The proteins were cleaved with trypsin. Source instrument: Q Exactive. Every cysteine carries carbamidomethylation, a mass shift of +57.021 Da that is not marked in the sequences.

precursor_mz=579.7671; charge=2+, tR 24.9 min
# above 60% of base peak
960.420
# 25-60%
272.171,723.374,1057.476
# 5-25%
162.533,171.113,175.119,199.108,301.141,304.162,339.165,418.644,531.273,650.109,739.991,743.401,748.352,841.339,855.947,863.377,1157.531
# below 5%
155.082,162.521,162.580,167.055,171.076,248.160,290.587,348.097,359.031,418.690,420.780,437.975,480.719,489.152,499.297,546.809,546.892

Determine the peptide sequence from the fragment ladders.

The precursor, m/z 579.7671 with charge state 2+, has neutral mass 1157.520 Da.

y series | from C-terminus | start H2O + H+ (19.018):
y1 175.119: +156.101 = R
y2 304.162: +129.043 = E
y? 748.352: +444.190 = a gap, not read here
y? 863.377: +115.025 = D
y? 960.420: +97.043 = P
y? 1057.476: +97.056 = P
The last y ion falls 101.05 short of MH+, which corresponds to T

These singly charged ions give only part of the sequence: TPPD[444.190]ER.

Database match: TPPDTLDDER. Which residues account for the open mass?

TLDD accounts for the 444.190 gap (calc. 444.186).
Whole peptide: calculated 1157.520 Da, measured 1157.520.

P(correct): 0.99
Marked peaks:
a2: 171.113
y1: 175.119
b2: 199.108
y2: 304.162
y8++: 480.719
y6: 748.352
y7: 863.377
y8: 960.420
y9: 1057.476